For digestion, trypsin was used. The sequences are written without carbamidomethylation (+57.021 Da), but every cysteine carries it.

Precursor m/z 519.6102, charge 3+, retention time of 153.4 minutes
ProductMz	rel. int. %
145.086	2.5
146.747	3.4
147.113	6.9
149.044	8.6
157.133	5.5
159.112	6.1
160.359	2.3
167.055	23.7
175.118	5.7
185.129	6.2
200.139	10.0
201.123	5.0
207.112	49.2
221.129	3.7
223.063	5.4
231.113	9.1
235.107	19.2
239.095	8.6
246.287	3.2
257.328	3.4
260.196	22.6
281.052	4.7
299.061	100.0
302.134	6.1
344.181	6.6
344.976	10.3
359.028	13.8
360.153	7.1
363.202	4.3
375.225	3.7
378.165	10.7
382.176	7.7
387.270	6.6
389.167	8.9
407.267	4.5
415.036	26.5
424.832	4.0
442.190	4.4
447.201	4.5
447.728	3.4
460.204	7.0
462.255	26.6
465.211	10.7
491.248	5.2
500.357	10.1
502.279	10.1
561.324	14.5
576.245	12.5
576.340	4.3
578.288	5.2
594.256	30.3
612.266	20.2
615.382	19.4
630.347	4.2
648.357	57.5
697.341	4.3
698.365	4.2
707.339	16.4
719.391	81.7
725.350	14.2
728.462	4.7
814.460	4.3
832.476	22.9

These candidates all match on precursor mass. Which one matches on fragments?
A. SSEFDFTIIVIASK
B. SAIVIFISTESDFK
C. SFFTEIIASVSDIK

C (SFFTEIIASVSDIK). Looking at matched b and y ions, we get 1 for A, 1 for B and 12 for C.

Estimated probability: 0.99
Assigned peaks: y1 = 147.113, y2 = 260.196, y3 = 375.225, y4 = 462.255, y5 = 561.324, y6 = 648.357, y7 = 719.391, y8 = 832.476, b2 = 235.107, b3 = 382.176, b5 = 612.266, b6 = 725.350, y6-H2O = 630.347, y8-H2O = 814.460, b4-H2O = 465.211, b5-H2O = 594.256, b6-H2O = 707.339, a2 = 207.112, int IA-CO = 157.133, int IA = 185.129, int VSD = 302.134, int TEI = 344.181, int FTE-H2O = 360.153, int FTE = 378.165, int SVSD = 389.167, int FTEI = 491.248